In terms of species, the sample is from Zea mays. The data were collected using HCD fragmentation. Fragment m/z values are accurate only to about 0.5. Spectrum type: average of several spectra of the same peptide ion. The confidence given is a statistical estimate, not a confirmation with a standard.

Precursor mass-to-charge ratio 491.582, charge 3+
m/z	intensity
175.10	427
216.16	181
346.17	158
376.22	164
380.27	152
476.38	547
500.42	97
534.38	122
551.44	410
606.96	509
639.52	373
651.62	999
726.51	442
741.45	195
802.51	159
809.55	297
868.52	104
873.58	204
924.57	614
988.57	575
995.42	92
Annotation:
* 476.38 = y4
* 726.51 = y6 +LH
* 873.58 = y7 +M[+15.9949]
* 988.57 = y8 +D
* 551.44 = y9^2+ +I
* 606.96 = y10-H2O^2+
Candidates:
  LEEIDM[+15.9949]LHEVTK (90%)
Modifications: oxidation on M6
Theoretical neutral mass: 1471.7228 Da
Bonds covered: 5 of 11
Order not fixed by the main ion series: L1-E3, L7-H8, E9-K12